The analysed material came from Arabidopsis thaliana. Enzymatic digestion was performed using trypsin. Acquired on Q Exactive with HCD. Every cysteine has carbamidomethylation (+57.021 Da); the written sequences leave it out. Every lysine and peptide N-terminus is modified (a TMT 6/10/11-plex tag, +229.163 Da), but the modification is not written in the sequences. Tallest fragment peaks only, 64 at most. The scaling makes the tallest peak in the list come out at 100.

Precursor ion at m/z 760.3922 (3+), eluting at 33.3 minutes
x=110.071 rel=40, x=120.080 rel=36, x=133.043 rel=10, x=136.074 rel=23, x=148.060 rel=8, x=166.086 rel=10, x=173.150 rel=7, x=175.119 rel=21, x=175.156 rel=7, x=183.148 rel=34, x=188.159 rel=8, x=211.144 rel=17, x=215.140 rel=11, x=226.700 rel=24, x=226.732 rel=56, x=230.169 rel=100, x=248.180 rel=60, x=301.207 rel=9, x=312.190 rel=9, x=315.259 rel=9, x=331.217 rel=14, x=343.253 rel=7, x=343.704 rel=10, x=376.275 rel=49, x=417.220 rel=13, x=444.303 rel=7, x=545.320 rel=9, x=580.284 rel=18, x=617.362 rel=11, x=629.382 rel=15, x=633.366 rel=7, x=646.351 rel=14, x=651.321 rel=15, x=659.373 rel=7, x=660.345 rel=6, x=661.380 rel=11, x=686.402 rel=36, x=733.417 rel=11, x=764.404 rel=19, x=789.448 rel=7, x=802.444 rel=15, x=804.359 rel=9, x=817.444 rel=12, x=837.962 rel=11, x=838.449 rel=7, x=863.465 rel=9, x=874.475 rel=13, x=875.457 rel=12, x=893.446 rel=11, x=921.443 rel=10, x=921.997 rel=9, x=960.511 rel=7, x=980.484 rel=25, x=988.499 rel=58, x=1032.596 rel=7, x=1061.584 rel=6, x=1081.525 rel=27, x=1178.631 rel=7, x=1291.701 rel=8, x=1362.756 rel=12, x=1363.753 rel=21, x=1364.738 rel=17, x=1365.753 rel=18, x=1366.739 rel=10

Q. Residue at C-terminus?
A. Arginine [R].

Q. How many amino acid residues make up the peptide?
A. The peptide has 20 residues.

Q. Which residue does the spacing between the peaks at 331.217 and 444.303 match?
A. The match is leucine or isoleucine (L/I): gap 113.086, residue mass 113.084.

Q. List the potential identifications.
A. TIGQGMGNPLTSELAYGANR
Reliability: firm, 99%

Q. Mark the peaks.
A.
imm Y 136.074
y1 175.119
cleaved tag 230.169
PLT internal 312.190
b1 331.217
y4 417.220
b2 444.303
y5 580.284
b4 629.382
y6 651.321
b5 686.402
y7 764.404
a6 789.448
b6 817.444
y8 893.446
a8 960.511
y9 980.484
b8 988.499
y10 1081.525

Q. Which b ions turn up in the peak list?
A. b1, b2, b4, b5, b6 and b8.

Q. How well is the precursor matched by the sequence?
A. The expected m/z is 760.3932, making the error -1.4 ppm.